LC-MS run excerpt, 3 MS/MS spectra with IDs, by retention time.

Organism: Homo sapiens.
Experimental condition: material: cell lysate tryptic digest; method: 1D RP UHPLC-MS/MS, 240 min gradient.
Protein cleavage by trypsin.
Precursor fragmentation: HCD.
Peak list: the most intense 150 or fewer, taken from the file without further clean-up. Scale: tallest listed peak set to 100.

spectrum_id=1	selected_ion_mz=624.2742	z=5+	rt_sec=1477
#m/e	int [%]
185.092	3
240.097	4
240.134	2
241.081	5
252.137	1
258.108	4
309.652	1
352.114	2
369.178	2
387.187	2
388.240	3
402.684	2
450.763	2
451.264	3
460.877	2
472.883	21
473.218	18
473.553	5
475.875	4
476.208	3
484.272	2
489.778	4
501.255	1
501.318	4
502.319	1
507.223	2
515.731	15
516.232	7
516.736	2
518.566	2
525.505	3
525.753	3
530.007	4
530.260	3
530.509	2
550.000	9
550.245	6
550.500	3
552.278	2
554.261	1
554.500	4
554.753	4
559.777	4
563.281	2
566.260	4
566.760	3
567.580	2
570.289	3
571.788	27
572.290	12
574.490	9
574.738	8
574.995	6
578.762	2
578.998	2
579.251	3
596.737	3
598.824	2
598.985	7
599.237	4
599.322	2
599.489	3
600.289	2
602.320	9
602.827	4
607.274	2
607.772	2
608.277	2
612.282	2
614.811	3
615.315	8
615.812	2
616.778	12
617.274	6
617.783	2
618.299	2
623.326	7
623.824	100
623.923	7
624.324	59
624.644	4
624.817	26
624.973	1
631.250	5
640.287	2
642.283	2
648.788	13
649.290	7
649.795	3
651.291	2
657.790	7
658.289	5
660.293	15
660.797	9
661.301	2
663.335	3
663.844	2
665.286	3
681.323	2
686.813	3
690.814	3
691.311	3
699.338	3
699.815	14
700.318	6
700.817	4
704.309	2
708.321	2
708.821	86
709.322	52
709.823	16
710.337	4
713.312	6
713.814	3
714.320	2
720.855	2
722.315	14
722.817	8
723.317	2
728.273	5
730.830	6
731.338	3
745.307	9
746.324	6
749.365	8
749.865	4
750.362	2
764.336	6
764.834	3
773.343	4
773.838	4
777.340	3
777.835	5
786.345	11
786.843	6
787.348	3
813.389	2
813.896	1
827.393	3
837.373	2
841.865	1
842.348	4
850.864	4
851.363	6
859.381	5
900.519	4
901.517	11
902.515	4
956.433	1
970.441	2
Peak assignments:
ion	m/z
y3	388.240
y4²⁺	252.137
y5	618.299
y5²⁺	309.652
y7²⁺	402.684
y9²⁺	515.731
y10²⁺	566.260
y11²⁺	616.778
y12²⁺	660.293
y13²⁺	708.821
y13³⁺	472.883
y14²⁺	773.343
y15²⁺	837.373
b3	387.187
b5	631.250
b6	745.307
b7	842.348
b8	970.441
b10²⁺	578.762
b11²⁺	607.274
b12²⁺	657.790
b13²⁺	722.315
b14²⁺	786.345
b15²⁺	850.864
b15³⁺	567.580
y5-H2O	600.289
y9-NH3²⁺	507.223
y12-H2O²⁺	651.291
y13-H2O²⁺	699.815
y14-H2O²⁺	764.336
b2-H2O	240.134
b3-H2O	369.178
b3-H2O²⁺	185.092
b6-NH3	728.273
b12-H2O²⁺	648.788
b13-H2O²⁺	713.312
b14-H2O²⁺	777.340
b14-NH3²⁺	777.835
b15-H2O²⁺	841.865
EQ-H2O internal	240.097
EQ internal	258.108
PKGEGT internal	570.289
y13³⁺ isotope	473.218
y13³⁺ 2nd isotope	473.553
y9²⁺ isotope	516.232
y9²⁺ 2nd isotope	516.736
y10²⁺ isotope	566.760
b11²⁺ isotope	607.772
b11²⁺ 2nd isotope	608.277
y11²⁺ isotope	617.274
b12-H2O²⁺ isotope	649.290
b12-H2O²⁺ 2nd isotope	649.795
b12²⁺ isotope	658.289
y12²⁺ isotope	660.797
y12²⁺ 2nd isotope	661.301
y13-H2O²⁺ isotope	700.318
y13-H2O²⁺ 2nd isotope	700.817
y13²⁺ isotope	709.322
y13²⁺ 2nd isotope	709.823
b13-H2O²⁺ isotope	713.814
b13-H2O²⁺ 2nd isotope	714.320
b13²⁺ isotope	722.817
b13²⁺ 2nd isotope	723.317
y14-H2O²⁺ isotope	764.834
y14²⁺ isotope	773.838
b14²⁺ isotope	786.843
b14²⁺ 2nd isotope	787.348
b15²⁺ isotope	851.363
Assignment: KEEEDNPKGEGTEQEPSTTPEADDDGRR selected as M+1
P(correct): 90%

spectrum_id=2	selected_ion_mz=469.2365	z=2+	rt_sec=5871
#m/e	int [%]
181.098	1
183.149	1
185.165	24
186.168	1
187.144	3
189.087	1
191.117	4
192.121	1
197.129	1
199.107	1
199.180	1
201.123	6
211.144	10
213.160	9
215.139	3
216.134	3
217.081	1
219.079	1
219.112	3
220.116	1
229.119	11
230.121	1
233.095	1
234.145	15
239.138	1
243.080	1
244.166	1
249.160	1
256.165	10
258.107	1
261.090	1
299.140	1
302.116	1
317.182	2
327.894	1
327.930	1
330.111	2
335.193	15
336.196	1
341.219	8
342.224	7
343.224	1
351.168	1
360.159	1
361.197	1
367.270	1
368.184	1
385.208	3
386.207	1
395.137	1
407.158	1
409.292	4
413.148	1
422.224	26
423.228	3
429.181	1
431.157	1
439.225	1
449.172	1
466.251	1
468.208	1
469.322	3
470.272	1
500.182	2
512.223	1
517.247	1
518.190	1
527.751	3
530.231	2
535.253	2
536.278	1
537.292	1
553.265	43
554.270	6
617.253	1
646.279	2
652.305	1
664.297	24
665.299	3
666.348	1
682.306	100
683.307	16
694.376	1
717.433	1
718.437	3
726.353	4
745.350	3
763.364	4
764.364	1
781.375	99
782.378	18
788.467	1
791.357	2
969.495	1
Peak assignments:
ion	m/z
y2	234.145
y3	335.193
y4	422.224
y5	553.265
y6	682.306
y7	781.375
b2	256.165
b3	385.208
b7	791.357
y2-H2O	216.134
y3-H2O	317.182
y5-H2O	535.253
y6-H2O	664.297
y7-H2O	763.364
ST internal	189.087
VE-CO internal	201.123
MS internal	219.079
VE internal	229.119
EM-CO internal	233.095
EM-H2O internal	243.080
EM internal	261.090
VEM internal	360.159
MSTS internal	407.158
EMST internal	449.172
VE internal isotope	230.121
y3 isotope	336.196
y4 isotope	423.228
y5 isotope	554.270
y6-H2O isotope	665.299
y6 isotope	683.307
y7-H2O isotope	764.364
y7 isotope	782.378
Assignment: (carb)-IVEMSTSK
P(correct): 99%

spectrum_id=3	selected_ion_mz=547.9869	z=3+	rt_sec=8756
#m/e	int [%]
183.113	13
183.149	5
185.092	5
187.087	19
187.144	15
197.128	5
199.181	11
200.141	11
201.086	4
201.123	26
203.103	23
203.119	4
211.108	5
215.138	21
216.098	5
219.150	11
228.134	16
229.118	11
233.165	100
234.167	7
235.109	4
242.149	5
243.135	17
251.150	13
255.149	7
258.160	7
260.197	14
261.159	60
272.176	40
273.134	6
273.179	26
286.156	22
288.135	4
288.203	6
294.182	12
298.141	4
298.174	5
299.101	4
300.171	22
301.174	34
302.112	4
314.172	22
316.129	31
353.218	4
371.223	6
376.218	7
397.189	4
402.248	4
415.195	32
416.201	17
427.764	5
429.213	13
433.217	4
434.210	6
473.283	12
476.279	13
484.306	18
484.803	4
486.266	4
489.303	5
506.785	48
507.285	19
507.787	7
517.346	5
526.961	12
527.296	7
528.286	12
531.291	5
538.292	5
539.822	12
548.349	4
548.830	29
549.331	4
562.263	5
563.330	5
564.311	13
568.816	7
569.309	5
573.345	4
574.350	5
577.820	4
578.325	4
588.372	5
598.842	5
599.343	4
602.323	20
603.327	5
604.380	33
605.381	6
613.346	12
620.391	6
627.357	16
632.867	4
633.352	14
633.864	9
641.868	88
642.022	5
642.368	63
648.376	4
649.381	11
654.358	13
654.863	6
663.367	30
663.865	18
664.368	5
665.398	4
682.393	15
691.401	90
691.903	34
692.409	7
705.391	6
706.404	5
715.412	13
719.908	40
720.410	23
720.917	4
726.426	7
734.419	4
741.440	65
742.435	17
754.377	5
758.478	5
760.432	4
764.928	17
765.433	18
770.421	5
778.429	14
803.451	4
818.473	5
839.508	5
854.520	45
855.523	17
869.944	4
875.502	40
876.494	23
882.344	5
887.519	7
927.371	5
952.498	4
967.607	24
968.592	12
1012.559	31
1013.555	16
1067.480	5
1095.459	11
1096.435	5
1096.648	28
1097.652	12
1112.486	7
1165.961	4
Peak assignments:
ion	m/z
y4	517.346
y5	604.380
y6	741.440
y6²⁺	371.223
y7	854.520
y7²⁺	427.764
y8	967.607
y8²⁺	484.306
y9	1096.648
y10²⁺	641.868
y11²⁺	691.401
b2	261.159
y3-NH3²⁺	200.141
y5-NH3²⁺	294.182
y9-H2O²⁺	539.822
y10-H2O²⁺	632.867
y10-NH3²⁺	633.352
y11-H2O²⁺	682.393
b6-H2O	770.421
a2	233.165
VWE-H2O internal	397.189
VWE internal	415.195
WEI internal	429.213
VWEI internal	528.286
FVWE internal	562.263
a2 isotope	234.167
VWE internal isotope	416.201
y8²⁺ isotope	484.803
y5 isotope	605.381
y10²⁺ isotope	642.368
y11²⁺ isotope	691.903
y11²⁺ 2nd isotope	692.409
y7 isotope	855.523
y9 isotope	1097.652
Assignment: LFVWEILHSTIRK
P(correct): 99%